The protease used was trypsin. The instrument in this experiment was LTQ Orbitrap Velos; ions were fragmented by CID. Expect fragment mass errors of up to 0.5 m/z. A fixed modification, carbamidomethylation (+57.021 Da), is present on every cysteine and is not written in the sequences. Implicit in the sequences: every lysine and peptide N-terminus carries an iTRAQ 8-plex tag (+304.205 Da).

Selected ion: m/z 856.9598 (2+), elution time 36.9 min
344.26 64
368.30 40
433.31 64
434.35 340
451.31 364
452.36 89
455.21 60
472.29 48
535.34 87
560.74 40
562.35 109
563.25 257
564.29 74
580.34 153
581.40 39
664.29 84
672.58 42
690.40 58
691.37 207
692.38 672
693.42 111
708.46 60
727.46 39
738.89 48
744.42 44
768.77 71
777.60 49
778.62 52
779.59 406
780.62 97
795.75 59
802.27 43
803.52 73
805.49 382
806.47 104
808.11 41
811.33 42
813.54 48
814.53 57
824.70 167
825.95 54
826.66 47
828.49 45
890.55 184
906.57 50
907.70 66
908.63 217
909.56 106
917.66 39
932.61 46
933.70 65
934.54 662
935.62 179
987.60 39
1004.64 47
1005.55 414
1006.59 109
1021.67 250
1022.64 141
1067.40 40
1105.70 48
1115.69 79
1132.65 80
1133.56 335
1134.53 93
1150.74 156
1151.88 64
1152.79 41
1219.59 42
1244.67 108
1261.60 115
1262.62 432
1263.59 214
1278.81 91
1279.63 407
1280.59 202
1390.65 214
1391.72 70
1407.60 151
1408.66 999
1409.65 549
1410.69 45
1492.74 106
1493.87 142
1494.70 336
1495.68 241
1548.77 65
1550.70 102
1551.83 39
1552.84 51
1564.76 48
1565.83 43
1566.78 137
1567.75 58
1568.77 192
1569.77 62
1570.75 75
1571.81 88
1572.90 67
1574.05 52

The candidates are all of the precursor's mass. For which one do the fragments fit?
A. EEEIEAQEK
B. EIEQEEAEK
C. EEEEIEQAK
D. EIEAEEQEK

Candidate A, EEEIEAQEK.

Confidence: 99%
Peak assignments:
451.31: y(1)
580.34: y(2)
708.46: y(3)
779.59: y(4)
908.63: y(5)
1021.67: y(6)
1150.74: y(7)
1279.63: y(8)
434.35: b(1)
563.25: b(2)
692.38: b(3)
805.49: b(4)
934.54: b(5)
1005.55: b(6)
1133.56: b(7)
1262.62: b(8)
433.31: y(1)-H2O
562.35: y(2)-H2O
690.40: y(3)-H2O
691.37: y(3)-NH3
890.55: y(5)-H2O
1004.64: y(6)-NH3
1132.65: y(7)-H2O
1261.60: y(8)-H2O
987.60: b(6)-H2O
1115.69: b(7)-H2O
1244.67: b(8)-H2O
535.34: a(2)
664.29: a(3)
452.36: y(1)+i
564.29: b(2)+i
581.40: y(2)+i
693.42: b(3)+i
780.62: y(4)+i
806.47: b(4)+i
909.56: y(5)+i
935.62: b(5)+i
1006.59: b(6)+i
1022.64: y(6)+i
1134.53: b(7)+i
1151.88: y(7)+i
1263.59: b(8)+i
1280.59: y(8)+i